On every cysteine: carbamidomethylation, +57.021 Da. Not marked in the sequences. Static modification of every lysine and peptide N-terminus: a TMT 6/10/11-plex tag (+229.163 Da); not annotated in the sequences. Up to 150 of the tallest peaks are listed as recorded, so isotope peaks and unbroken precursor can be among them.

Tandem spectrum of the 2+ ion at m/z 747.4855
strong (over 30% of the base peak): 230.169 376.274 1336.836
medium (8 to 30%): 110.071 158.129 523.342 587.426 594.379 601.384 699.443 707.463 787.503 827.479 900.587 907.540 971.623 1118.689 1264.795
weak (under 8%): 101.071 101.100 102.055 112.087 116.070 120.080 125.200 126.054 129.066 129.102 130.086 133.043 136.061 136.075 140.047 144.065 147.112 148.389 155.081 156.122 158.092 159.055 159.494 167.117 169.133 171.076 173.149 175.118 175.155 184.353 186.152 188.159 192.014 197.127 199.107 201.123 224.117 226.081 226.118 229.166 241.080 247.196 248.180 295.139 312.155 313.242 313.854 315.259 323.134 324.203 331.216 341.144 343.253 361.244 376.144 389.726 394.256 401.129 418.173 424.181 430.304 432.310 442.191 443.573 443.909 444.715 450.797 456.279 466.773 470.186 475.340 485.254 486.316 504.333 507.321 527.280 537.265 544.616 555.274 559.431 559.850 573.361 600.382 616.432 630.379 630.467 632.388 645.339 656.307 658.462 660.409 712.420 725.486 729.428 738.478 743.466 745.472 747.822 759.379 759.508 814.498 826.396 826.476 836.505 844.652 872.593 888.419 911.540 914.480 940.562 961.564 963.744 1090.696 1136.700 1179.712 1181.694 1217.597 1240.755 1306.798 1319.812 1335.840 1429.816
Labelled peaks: 230.17 -> intact tag, 376.27 -> y1, 787.50 -> b3, 587.43 -> b1, 907.54 -> y6, 971.62 -> b5, 900.59 -> b4, 594.38 -> y3, 523.34 -> y2, 1118.69 -> b6, 707.46 -> y4, 836.51 -> y5, 658.46 -> b2, 120.08 -> immonium F, 559.43 -> a1, 872.59 -> a4, 738.48 -> prec-H2O++, 759.51 -> a3, 102.06 -> immonium E, 1090.70 -> a6, 486.32 -> b5++, 630.47 -> a2, 450.80 -> b4++, 559.85 -> b6++
Ranked matches:
- KAEIAFK - 99%
Formula: C62[13C]12H123N12[15N]3O16
Calculated monoisotopic mass: 1492.9586 Da
Error: -1.4 ppm
Cleavages seen: 6 of 6
Taxon: Nematostella vectensis
Measured neutral mass: 1492.956 Da
Residues whose order the peaks leave open: none

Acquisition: Species sampled: Nematostella vectensis. Recorded for this sample: material: decellularized mesoglea (extracellular matrix). Digestion enzyme: trypsin. Measured on Q Exactive.